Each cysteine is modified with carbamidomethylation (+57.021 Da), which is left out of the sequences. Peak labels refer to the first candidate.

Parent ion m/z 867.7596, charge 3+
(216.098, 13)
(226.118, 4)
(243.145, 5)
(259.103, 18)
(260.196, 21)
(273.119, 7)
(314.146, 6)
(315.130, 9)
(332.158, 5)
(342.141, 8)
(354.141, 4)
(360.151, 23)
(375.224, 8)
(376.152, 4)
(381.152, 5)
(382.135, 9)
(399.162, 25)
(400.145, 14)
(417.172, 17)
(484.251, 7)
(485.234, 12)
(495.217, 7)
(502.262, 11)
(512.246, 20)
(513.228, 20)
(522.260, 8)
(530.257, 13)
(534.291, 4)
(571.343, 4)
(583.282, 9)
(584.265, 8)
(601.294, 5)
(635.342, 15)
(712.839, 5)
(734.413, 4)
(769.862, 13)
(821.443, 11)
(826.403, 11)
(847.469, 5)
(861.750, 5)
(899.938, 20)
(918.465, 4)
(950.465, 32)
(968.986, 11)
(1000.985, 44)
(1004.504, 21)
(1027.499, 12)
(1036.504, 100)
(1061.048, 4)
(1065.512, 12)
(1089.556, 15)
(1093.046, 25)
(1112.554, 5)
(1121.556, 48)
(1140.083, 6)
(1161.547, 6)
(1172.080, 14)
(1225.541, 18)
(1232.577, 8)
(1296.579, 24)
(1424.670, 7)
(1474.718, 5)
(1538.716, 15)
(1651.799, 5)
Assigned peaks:
y(18)^2+: 1036.504
y(20)^2+: 1121.556
y(17)^2+: 1000.985
b(10): 950.465
b(5)-H2O: 399.162
y(19)^2+: 1093.046
y(11): 1296.579
b(4): 360.151
y(18)-CH4SO^2+: 1004.504
y(2): 260.196
b(6)-NH3: 513.228
y(15)^2+: 899.938
b(6)-H2O: 512.246
y(10): 1225.541
b(3): 259.103
b(5): 417.172
y(13): 1538.716
y(5): 635.342
y(20)-CH4SO^2+: 1089.556
b(5)-NH3: 400.145
y(21)^2+: 1172.080
b(6): 530.257
int. NT: 216.098
y(13)^2+: 769.862
y(18)-H2O^2+: 1027.499
y(9): 1065.512
y(17)-CH4SO^2+: 968.986
a(6): 502.262
y(7): 821.443
b(7)-H2O: 583.282
y(3): 375.224
y(4): 522.260
b(7)-NH3: 584.265
y(11)-CH4SO: 1232.577
b(4)-H2O: 342.141
y(12): 1424.670
int. GNT: 273.119
y(10)-CH4SO: 1161.547
y(21)-CH4SO^2+: 1140.083
int. NK: 243.145
prec-H2O^3+: 861.750
y(12)^2+: 712.839
a(4): 332.158
y(20)-H2O^2+: 1112.554
y(13)-CH4SO: 1474.718
b(7): 601.294
int. LM[Oxidation]D: 376.152
y(19)-CH4SO^2+: 1061.048
y(6): 734.413
y(5)-CH4SO: 571.343
Proposed sequence: SGNTGIATTFINKACDESVLM[Oxidation]DLK
Match confidence: very strong
Precursor error: +4.1 ppm
Intensity explained: 89%
Protein: Probable ATP-dependent RNA helicase DDX41 (DDX41, Q9UJV9)
Residues: 526-549
Observed mass: 2600.257 Da
Order taken from the database: S1-N3, D16-E17, L23-K24

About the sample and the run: The sample was taken from Homo sapiens. The study maps the protein interaction partners of MAGED2 in HEK293T cells using three different strategies. One strategy compares immunoprecipitations of wild-type MAGED2 and the R446C variant against control immunoprecipitations in triplicate. Sample details: strain: HEK293T; material: cells. Peptides were generated by digestion with trypsin. Ions fragmented via HCD.